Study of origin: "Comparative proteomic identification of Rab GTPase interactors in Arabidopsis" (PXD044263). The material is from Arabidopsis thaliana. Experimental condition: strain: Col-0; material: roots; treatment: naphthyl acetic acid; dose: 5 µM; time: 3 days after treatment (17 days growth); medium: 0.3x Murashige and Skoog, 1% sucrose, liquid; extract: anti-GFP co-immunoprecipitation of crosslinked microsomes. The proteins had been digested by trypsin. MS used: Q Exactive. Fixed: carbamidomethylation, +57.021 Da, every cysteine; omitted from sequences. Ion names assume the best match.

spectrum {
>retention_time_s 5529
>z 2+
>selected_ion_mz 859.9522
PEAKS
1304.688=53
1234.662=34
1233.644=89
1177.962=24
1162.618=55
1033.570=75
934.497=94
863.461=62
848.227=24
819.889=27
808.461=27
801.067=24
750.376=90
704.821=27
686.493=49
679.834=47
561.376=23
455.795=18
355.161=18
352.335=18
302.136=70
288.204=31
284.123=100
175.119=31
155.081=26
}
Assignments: 175.119 y(1) +R, 288.204 y(2) +I, 750.376 y(6), 863.461 y(7) +L, 934.497 y(8) +A, 1033.570 y(9) +V, 1162.618 y(10) +E, 1233.644 y(11) +A, 1304.688 y(12) +A, 302.136 b(3) +ATE, 155.081 b(2)-H2O, 284.123 b(3)-H2O
Best match: ATEIAAEVALAFDEIR
Confidence: high
PTMs: none
Theoretical neutral mass: 1717.8887 Da
Matched intensity: 68%
Bonds covered: 10 of 15
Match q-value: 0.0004
Measured neutral mass: 1717.890 Da